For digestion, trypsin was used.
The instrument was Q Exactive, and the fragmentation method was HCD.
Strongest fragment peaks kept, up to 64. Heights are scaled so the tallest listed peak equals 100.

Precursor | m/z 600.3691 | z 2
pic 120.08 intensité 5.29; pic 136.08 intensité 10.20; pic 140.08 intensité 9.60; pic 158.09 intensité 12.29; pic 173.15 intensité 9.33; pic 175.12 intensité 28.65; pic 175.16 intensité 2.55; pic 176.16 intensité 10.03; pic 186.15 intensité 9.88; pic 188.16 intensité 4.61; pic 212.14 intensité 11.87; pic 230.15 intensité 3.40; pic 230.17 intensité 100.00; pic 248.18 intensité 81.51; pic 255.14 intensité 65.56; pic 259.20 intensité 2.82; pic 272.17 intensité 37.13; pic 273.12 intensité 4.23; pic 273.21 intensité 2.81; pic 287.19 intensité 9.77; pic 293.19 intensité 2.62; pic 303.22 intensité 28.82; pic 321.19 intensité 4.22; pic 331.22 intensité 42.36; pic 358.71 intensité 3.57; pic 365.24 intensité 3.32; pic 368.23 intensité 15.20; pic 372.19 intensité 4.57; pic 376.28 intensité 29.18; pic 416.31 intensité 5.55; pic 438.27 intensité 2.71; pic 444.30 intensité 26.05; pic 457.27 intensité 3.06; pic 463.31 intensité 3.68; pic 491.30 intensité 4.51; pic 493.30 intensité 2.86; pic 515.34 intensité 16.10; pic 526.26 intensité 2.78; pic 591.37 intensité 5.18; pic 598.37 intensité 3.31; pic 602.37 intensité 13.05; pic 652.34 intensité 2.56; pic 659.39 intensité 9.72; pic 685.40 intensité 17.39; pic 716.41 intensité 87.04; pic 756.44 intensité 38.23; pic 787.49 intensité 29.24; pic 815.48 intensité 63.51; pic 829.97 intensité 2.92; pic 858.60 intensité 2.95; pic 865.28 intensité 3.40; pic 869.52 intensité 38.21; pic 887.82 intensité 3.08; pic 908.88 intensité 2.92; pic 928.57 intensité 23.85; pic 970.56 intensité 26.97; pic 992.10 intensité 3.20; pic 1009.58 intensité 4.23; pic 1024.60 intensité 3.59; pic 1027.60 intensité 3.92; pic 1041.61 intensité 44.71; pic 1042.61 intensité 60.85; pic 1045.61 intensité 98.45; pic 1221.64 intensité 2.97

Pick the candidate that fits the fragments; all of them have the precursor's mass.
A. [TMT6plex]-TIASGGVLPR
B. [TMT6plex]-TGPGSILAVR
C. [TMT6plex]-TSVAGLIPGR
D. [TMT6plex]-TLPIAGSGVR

A = [TMT6plex]-TIASGGVLPR. A count of matched b and y ions gives 14 for A, 3 for B, 3 for C and 6 for D.

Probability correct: 99%
Fragment annotation: 175.12 [y1] | 272.17 [y2] | 598.37 [y6] | 685.40 [y7] | 756.44 [y8] | 869.52 [y9] | 331.22 [b1] | 444.30 [b2] | 515.34 [b3] | 602.37 [b4] | 659.39 [b5] | 716.41 [b6] | 815.48 [b7] | 928.57 [b8] | 158.09 [y1-NH3] | 255.14 [y2-NH3] | 368.23 [y3-NH3] | 303.22 [a1] | 416.31 [a2] | 787.49 [a7] | 591.37 [precursor-H2O++] | 273.12 [ASGG internal] | 230.17 [cleaved tag]